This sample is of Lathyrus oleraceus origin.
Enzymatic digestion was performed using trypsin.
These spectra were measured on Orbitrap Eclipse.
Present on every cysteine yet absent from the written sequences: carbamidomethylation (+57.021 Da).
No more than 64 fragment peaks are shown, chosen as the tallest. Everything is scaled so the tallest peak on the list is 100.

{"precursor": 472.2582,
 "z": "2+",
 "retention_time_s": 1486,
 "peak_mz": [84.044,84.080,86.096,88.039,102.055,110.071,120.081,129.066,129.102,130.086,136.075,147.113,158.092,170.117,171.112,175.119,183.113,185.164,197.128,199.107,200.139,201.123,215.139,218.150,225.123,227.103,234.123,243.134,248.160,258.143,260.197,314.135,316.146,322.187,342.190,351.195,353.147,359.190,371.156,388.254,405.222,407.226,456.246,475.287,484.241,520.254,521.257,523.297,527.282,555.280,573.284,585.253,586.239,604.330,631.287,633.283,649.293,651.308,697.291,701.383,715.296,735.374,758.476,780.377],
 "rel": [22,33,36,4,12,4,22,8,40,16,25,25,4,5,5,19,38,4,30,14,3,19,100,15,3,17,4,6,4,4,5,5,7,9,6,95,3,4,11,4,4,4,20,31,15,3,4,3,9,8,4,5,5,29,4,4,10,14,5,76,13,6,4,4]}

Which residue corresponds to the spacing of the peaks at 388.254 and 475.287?
The step is 87.033; serine (S) has residue mass 87.032 and matches it.

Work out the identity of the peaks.
| m/z | ion |
|---|---|
| 147.113 | y1 +K |
| 218.150 | y2 +A |
| 388.254 | y4 +GI |
| 475.287 | y5 +S |
| 604.330 | y6 +E |
| 701.383 | y7 +P |
| 351.195 | y7²⁺ |
| 243.134 | b2 +EI |
| 129.102 | y1-H2O |
| 130.086 | y1-NH3 |
| 200.139 | y2-H2O |
| 201.123 | y2-NH3 |
| 342.190 | y7-H2O²⁺ |
| 225.123 | b2-H2O |
| 102.055 | a1 |
| 215.139 | a2 |
| 171.112 | GI internal |
| 199.107 | PE-CO internal |
| 227.103 | PE internal |
| 258.143 | SGI internal |
| 314.135 | PES internal |
| 371.156 | PESG internal |
| 484.241 | PESGI internal |
| 555.280 | PESGIA internal |
| 84.044 | immonium E-H2O |
| 84.080 | immonium K-NH3 |
| 86.096 | immonium L/I |

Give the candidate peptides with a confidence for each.
  EIPESGIAK (prob. 99%)